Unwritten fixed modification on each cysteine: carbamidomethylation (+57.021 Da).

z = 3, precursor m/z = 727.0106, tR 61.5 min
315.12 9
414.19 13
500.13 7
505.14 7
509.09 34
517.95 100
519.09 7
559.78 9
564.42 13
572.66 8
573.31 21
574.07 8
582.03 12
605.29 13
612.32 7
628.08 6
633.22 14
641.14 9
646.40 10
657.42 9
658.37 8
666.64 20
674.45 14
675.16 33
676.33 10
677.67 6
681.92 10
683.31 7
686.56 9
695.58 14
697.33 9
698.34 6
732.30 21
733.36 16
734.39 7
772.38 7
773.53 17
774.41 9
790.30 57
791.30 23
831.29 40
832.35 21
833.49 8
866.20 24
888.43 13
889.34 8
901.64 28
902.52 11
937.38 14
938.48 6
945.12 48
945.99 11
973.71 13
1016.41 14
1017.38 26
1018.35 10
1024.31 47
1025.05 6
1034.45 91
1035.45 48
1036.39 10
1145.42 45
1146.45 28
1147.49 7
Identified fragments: 505.14 is b4 | 509.09 is b10++ | 517.95 is y11++ | 564.42 is b11-H2O++ | 582.03 is y12++ | 605.29 is y6 | 633.22 is b6 | 646.40 is y13++ | 675.16 is y14++ | 695.58 is b13++ | 732.30 is b7 | 772.38 is y9-H2O | 790.30 is y9 | 791.30 is y9 M+1 | 831.29 is b8 | 832.35 is b8 M+1 | 866.20 is b17++ | 888.43 is b9 or y19++ | 901.64 is b18++ | 937.38 is y10 | 938.48 is y10 M+1 | 945.12 is b19++ | 973.71 is b20++ | 1016.41 is y11-H2O | 1017.38 is b10 | 1018.35 is b10 M+1 | 1024.31 is b21++ | 1034.45 is y11 | 1035.45 is y11 M+1 | 1145.42 is b11 | 1146.45 is b11 M+1
Plausible peptides:
1. DKCTGAVVGEQPFGGARASGTN [almost certain, 99%]
Modifications: only the fixed ones; Intensity explained: 73%; Bond coverage: 15 of 21; Protein: Probable delta-1-pyrroline-5-carboxylate dehydrogenase (SPBC24C6.04, O74766); Location: 493-514; Species: Schizosaccharomyces pombe; Order not fixed by the main ion series: D1-T4, G5-A6, G14-A16

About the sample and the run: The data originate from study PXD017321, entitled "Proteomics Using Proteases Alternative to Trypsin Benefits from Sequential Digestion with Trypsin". Sample: Schizosaccharomyces pombe OY26. Conditions of this sample: strain: oy26; material: whole cell lysate; extract: in-gel digest with AspN. The proteins underwent Asp-N digestion. Measured on LTQ Orbitrap Elite (CID). Fragment m/z values are accurate only to about 0.5.